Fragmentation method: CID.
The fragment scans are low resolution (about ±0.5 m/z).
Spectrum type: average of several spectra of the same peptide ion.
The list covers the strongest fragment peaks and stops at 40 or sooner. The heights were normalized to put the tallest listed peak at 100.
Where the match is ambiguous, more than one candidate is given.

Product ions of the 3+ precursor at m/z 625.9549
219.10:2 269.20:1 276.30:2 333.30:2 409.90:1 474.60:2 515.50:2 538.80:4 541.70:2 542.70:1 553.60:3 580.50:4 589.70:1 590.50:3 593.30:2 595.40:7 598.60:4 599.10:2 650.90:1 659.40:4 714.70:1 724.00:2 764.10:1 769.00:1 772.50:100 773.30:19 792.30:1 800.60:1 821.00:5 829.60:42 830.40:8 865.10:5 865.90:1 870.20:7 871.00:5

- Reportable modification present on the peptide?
  Yes, the peptide carries oxidation on M1.

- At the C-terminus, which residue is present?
  It is arginine (R).

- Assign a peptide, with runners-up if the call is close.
  M(+15.99)ANPEQLEEQREETR
Est. probability: 99%

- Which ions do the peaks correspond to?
  b_2 219.10 | b_3 333.30 | y_12^3+ 515.50 | y_8^2+ 538.80 | y_13^3+ 553.60 | y_9^2+ 595.40 | y_11^2+ 724.00 | y_12^2+ 772.50 | y_13^2+ 829.60 | y_14^2+ 865.10

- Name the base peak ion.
  m/z 772.50, ion y_12^2+, the last 12 residues (PEQLEEQREETR), charge 2+.